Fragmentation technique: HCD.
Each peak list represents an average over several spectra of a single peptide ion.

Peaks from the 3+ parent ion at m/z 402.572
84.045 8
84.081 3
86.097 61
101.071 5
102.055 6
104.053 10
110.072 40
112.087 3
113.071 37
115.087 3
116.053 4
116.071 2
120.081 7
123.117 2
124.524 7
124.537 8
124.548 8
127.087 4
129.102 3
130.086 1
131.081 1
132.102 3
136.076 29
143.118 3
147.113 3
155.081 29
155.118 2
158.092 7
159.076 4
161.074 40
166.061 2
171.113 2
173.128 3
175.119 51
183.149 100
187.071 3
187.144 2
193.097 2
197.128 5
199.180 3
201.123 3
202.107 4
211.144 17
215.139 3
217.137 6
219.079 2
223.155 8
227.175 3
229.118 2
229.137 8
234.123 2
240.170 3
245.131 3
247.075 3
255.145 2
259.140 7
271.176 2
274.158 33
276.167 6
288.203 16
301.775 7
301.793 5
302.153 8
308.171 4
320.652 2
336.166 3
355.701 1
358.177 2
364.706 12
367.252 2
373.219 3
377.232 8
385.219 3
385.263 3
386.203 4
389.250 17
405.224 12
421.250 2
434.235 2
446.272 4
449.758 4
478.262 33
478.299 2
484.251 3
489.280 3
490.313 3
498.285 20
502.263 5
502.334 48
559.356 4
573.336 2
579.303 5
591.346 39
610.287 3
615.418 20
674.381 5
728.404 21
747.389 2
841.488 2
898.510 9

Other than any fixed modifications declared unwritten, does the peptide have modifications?
Nope.

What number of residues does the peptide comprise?
Length: 11 residues.

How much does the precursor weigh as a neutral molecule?
1204.694 Da, where the mass equals 3 times (m/z − 1.00728).

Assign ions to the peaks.
175.119 is y1, 276.167 is y2, 478.262 is y4, 591.346 is y5, 728.404 is y6, 364.706 is y6 2+, 841.488 is y7, 421.250 is y7 2+, 898.510 is y8, 449.758 is y8 2+, 498.285 is y9 2+, 211.144 is b2, 478.299 is b5, 158.092 is y1-NH3, 259.140 is y2-NH3, 573.336 is y5-H2O, 355.701 is y6-H2O 2+, 489.280 is y9-H2O 2+, 183.149 is a2, 127.087 is internal-PG-CO, 143.118 is internal-GL-CO, 155.081 is internal-PG, 171.113 is internal-GL, 187.144 is internal-LT-CO, 197.128 is internal-LT-H2O, 215.139 is internal-LT, 308.171 is internal-GLH, 405.224 is internal-PGLH, 86.097 is L/I immonium, 110.072 is H immonium, 112.087 is R-NH3 immonium

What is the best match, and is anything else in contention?
PLPGLHLTTTR (99%)

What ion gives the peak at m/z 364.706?
At m/z 364.706 the ion is y6 2+, which denotes the last 6 residues (HLTTTR), charge 2+.

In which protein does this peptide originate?
Isochorismate synthase MenF (menF, P38051), residues 152 to 162.

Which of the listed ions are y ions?
y1, y2, y4, y5, y6, y7, y8 and y9.

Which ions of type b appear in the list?
b2 and b5.